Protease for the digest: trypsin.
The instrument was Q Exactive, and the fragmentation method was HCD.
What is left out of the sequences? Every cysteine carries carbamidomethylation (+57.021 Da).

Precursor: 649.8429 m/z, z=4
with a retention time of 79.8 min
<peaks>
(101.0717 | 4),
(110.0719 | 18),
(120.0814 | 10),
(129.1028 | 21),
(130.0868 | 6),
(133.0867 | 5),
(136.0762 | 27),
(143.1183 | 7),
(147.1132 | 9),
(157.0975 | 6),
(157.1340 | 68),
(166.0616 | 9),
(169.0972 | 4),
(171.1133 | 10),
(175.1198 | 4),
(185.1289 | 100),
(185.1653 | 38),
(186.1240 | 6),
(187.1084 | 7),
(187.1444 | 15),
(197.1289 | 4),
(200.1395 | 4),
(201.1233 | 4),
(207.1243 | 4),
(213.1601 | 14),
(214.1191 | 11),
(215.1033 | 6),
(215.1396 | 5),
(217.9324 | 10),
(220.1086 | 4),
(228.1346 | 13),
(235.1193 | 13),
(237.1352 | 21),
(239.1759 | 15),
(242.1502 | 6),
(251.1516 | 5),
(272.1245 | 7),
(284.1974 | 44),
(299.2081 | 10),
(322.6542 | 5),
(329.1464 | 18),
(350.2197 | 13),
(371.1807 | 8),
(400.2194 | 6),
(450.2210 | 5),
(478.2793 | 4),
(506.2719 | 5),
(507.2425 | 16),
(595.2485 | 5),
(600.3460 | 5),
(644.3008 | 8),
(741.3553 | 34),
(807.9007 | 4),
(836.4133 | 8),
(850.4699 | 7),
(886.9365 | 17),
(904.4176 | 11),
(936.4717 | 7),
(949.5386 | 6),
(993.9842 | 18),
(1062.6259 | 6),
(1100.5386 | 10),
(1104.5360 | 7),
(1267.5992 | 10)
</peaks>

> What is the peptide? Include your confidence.
ALVLGGVDVTGPHLYSIYPHGSTDK
Probability correct: 99%

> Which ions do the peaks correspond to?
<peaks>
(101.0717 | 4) [?],
(110.0719 | 18) [imm(H)],
(120.0814 | 10) [?],
(129.1028 | 21) [y1-H2O],
(130.0868 | 6) [y1-NH3],
(133.0867 | 5) [?],
(136.0762 | 27) [imm(Y)],
(143.1183 | 7) [internal LG-CO],
(147.1132 | 9) [y1],
(157.0975 | 6) [internal GV],
(157.1340 | 68) [a2],
(166.0616 | 9) [?],
(169.0972 | 4) [?],
(171.1133 | 10) [internal LG],
(175.1198 | 4) [?],
(185.1289 | 100) [b2],
(185.1653 | 38) [internal LV-CO],
(186.1240 | 6) [?],
(187.1084 | 7) [internal VD-CO],
(187.1444 | 15) [?],
(197.1289 | 4) [?],
(200.1395 | 4) [?],
(201.1233 | 4) [internal VT],
(207.1243 | 4) [internal PH-CO],
(213.1601 | 14) [internal LV],
(214.1191 | 11) [internal GGV],
(215.1033 | 6) [internal VD],
(215.1396 | 5) [?],
(217.9324 | 10) [?],
(220.1086 | 4) [?],
(228.1346 | 13) [internal LGG],
(235.1193 | 13) [internal PH],
(237.1352 | 21) [?],
(239.1759 | 15) [?],
(242.1502 | 6) [?],
(251.1516 | 5) [internal HL],
(272.1245 | 7) [internal GVD],
(284.1974 | 44) [b3],
(299.2081 | 10) [?],
(322.6542 | 5) [y6^2],
(329.1464 | 18) [internal GGVD],
(350.2197 | 13) [?],
(371.1807 | 8) [y7^2],
(400.2194 | 6) [?],
(450.2210 | 5) [y4],
(478.2793 | 4) [?],
(506.2719 | 5) [?],
(507.2425 | 16) [y5],
(595.2485 | 5) [internal PHGSTD],
(600.3460 | 5) [?],
(644.3008 | 8) [y6],
(741.3553 | 34) [y7],
(807.9007 | 4) [y14^2],
(836.4133 | 8) [y15^2],
(850.4699 | 7) [?],
(886.9365 | 17) [y16^2],
(904.4176 | 11) [y8],
(936.4717 | 7) [y17^2],
(949.5386 | 6) [?],
(993.9842 | 18) [y18^2],
(1062.6259 | 6) [?],
(1100.5386 | 10) [y21^2],
(1104.5360 | 7) [y10],
(1267.5992 | 10) [y11]
</peaks>